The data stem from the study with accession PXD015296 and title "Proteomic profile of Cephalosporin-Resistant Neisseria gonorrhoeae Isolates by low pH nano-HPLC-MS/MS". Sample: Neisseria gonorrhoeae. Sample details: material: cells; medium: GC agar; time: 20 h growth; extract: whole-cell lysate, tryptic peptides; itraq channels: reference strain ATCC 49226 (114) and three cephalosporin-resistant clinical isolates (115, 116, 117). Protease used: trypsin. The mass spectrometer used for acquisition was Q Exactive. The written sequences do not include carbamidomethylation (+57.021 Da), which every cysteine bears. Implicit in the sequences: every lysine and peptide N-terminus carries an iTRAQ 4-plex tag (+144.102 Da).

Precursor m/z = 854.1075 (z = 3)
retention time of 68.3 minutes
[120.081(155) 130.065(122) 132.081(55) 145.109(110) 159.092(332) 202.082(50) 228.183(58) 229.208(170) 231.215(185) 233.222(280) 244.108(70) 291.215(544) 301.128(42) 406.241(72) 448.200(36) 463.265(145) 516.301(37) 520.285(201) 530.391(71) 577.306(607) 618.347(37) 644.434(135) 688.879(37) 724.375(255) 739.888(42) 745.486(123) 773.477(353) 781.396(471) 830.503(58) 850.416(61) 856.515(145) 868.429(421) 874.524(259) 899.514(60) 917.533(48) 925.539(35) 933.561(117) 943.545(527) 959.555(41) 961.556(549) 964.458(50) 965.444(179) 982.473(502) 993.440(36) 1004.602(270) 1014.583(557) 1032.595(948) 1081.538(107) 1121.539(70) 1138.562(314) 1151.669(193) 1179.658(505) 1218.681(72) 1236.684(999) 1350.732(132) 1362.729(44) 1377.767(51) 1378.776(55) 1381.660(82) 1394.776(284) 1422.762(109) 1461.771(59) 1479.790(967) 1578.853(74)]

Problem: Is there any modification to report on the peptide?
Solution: No, there is none to report.

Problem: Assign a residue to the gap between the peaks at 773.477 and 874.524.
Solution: With a residue mass of 101.048, threonine (T) matches the gap of 101.047.

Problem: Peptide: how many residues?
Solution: Its length is 21 residues.

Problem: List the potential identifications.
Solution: LKNETSAFGWGVNSGFGGGDK
Assignment confidence: 99%

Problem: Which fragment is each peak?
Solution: 120.081 [immonium F] | 145.109 [whole tag] | 159.092 [immonium W] | 202.082 [int(NS)] | 244.108 [int(GW)] | 291.215 [y1] | 301.128 [int(GWG)] | 406.241 [y2] | 448.200 [int(FGWG)] | 463.265 [y3] | 520.285 [y4] | 530.391 [b2] | 577.306 [y5] | 644.434 [b3] | 724.375 [y6] | 745.486 [a4] | 773.477 [b4] | 781.396 [y7] | 850.416 [y8-18] | 856.515 [b5-18] | 868.429 [y8] | 874.524 [b5] | 933.561 [a6] | 943.545 [b6-18] | 961.556 [b6] | 964.458 [y9-18] | 965.444 [y9-17] | 982.473 [y9] | 1004.602 [a7] | 1014.583 [b7-18] | 1032.595 [b7] | 1081.538 [y10] | 1121.539 [y11-17] | 1138.562 [y11] | 1151.669 [a8] | 1179.658 [b8] | 1218.681 [b9-18] | 1236.684 [b9] | 1381.660 [y13] | 1394.776 [a10] | 1422.762 [b10] | 1461.771 [b11-18] | 1479.790 [b11] | 1578.853 [b12]

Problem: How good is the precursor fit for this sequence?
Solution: The deviation from the calculated m/z of 854.1101 is -3.0 ppm.

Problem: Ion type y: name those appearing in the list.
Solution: y1, y2, y3, y4, y5, y6, y7, y8, y9, y10, y11 and y13.